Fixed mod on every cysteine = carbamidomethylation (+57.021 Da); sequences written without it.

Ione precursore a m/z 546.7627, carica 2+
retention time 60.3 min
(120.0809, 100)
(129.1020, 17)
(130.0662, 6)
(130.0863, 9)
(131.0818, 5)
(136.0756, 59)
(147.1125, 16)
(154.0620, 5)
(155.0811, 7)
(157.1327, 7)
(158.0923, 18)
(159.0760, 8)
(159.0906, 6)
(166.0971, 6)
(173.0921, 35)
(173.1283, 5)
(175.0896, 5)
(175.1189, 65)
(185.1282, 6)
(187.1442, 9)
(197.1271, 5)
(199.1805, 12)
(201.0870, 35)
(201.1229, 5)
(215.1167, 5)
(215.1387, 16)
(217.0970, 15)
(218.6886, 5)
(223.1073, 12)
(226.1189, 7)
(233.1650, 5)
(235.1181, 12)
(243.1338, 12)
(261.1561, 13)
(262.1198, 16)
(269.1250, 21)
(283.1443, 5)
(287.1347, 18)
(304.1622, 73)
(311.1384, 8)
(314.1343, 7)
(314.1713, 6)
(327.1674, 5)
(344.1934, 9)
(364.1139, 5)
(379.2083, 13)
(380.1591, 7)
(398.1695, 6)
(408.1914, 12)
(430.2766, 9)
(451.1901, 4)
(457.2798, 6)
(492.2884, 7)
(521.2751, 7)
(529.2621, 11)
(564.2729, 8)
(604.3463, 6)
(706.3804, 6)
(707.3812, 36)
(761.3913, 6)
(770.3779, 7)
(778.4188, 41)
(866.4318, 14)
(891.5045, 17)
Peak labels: 147.1125 y1 | 261.1561 y2 | 408.1914 y3 | 521.2751 y4 | 262.1198 b2 | 129.1020 y1-H2O | 130.0863 y1-NH3 | 344.1934 y3-CH4SO | 457.2798 y4-CH4SO | 604.3463 y5-CH4SO | 120.0809 imm. F | 136.0756 imm. Y
Matches:
1. FNYFIM(+15.99)NK (firm)
Mods: oxidation on M6 | Chemical formula: C52H73N11O13S | Monoisotopic mass: 1091.5110 Da | Error: -0.1 ppm | Explained intensity: 29% | Bond coverage: 5 of 7 | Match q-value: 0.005 | Protein: Phosphoribosylaminoimidazole-succinocarboxamide synthase (purC, B4EY76) | Organism: Proteus mirabilis
Probably mixed in: AEIASQLGFR, charge 2, m/z 546.30; its peaks: 175.1189 y1 | 201.0870 b2 | 314.1713 b3 | 379.2083 y3 | 707.3812 y6 | 778.4188 y7 | 891.5045 y8

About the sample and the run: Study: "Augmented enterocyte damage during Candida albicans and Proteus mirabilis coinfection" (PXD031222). Species in the dataset: Candida albicans and Proteus mirabilis HI4320. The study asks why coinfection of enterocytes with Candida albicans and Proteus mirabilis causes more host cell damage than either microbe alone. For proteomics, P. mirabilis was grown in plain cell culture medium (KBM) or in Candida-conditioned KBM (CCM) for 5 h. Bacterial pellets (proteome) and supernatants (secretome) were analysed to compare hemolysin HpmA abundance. Experimental condition: strain: HI4320; medium: KBM cell culture medium; treatment: none (unconditioned medium); time: 5 h. Proteins were digested with trypsin. Mass spectrometer: Q Exactive HF.